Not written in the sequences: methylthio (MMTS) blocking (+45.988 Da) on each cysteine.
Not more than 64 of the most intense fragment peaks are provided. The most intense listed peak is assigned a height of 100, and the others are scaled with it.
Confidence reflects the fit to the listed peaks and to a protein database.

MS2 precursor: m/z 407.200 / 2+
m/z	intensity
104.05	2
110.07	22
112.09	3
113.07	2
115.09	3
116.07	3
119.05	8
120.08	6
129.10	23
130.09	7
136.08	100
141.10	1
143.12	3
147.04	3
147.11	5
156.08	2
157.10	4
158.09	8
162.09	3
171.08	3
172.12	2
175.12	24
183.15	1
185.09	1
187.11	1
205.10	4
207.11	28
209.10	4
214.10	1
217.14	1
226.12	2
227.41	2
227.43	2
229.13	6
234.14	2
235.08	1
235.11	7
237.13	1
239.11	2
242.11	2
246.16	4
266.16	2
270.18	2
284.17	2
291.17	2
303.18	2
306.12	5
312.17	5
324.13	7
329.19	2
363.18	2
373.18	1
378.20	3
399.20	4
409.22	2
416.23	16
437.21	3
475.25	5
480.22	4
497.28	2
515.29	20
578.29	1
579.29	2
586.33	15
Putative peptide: YAVSM[+15.9949]AR, probability 98%
Mods: oxidation on M5 | Elemental formula: C34H56N10O11S | Monoisotopic mass: 812.3851 Da | Cleavages seen: 4 of 6 | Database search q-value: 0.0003 | Protein: Plastin-3 (PLS3, P13797) | Location: 588-594 | Precursor neutral mass: 812.385 Da | Residues the ladder does not order: Y1-A2, S4-M5
Assignments: 104.05 M immonium, 112.09 R-NH3 immonium, 136.08 Y immonium, 158.09 y1-NH3, 175.12 y1, 187.11 internal VS, 207.11 a2, 229.13 y2-NH3, 235.08 internal SM[+15.9949], 235.11 b2, 246.16 y2, 329.19 y3-CH4SO, 416.23 y4-CH4SO, 480.22 y4, 515.29 y5-CH4SO, 579.29 y5, 586.33 y6-CH4SO

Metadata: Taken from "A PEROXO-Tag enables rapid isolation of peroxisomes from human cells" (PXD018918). The sample material stems from Homo sapiens. Sample details: strain: HEK293T; material: whole-cell lysate; extract: none (whole-cell digest); pool: Control-PEROXO and HA-PEROXO cells combined, high pH fractionated. The sample was digested using trypsin. MS instrument: Q Exactive HF-X.